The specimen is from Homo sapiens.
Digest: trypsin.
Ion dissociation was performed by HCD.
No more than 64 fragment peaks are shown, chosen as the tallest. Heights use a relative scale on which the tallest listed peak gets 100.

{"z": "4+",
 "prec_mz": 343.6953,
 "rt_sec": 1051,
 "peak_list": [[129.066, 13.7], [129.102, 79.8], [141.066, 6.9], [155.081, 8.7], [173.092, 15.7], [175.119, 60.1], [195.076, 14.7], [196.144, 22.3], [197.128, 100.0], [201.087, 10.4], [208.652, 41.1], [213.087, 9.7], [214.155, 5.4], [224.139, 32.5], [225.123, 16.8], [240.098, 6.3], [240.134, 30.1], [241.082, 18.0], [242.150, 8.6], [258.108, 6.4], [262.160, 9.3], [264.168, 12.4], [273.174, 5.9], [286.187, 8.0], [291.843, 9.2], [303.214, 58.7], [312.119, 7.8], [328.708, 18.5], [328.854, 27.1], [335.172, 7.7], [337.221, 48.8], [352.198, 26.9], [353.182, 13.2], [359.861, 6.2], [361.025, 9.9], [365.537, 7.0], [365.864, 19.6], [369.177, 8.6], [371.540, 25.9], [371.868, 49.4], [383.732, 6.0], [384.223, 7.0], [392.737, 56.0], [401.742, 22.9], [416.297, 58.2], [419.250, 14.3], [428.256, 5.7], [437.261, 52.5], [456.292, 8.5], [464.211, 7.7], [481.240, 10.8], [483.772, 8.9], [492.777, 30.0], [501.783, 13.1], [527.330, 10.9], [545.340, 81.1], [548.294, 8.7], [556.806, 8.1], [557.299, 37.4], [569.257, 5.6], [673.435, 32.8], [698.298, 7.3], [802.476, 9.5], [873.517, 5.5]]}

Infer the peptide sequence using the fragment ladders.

Precursor (4+) at m/z 343.6953: neutral mass 1370.752 Da.

Take water plus a proton (19.018) as the start and read the y series from the C-terminus:
y1 175.119: +156.101 = R
y2 303.214: +128.095 = K
y3 416.297: +113.083 = L/I
y4 545.340: +129.043 = E
y5 673.435: +128.095 = K
y6 802.476: +129.041 = E
y7 873.517: +71.041 = A
Final y -> MH+: 498.24 = unidentified residues

These singly charged ions give only part of the sequence: (498.24 Da)AEKELKR. L stands for leucine or isoleucine, which have the same mass.

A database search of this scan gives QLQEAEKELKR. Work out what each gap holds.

498.24 Da is QLQE, whose residues add up to 498.244.
Peptide mass: 1370.752 Da (calculated).

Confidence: 99%
Annotation:
m/z 173.092: int EA-CO
m/z 175.119: y1
m/z 201.087: int EA
m/z 208.652: y3(2+)
m/z 214.155: a2
m/z 224.139: b2-H2O
m/z 225.123: b2-NH3
m/z 240.098: int QE-H2O
m/z 242.150: b2
m/z 258.108: int QE
m/z 264.168: y4-H2O(2+)
m/z 273.174: y4(2+)
m/z 286.187: y2-NH3
m/z 291.843: y7(3+)
m/z 303.214: y2
m/z 328.708: y5-NH3(2+)
m/z 337.221: y5(2+)
m/z 352.198: b3-H2O
m/z 353.182: b3-NH3
m/z 392.737: y6-H2O(2+)
m/z 401.742: y6(2+)
m/z 416.297: y3
m/z 428.256: y7-H2O(2+)
m/z 437.261: y7(2+)
m/z 481.240: b4-H2O
m/z 492.777: y8-H2O(2+)
m/z 501.783: y8(2+)
m/z 527.330: y4-H2O
m/z 545.340: y4
m/z 556.806: y9-H2O(2+)
m/z 557.299: y9-NH3(2+)
m/z 673.435: y5
m/z 802.476: y6
m/z 873.517: y7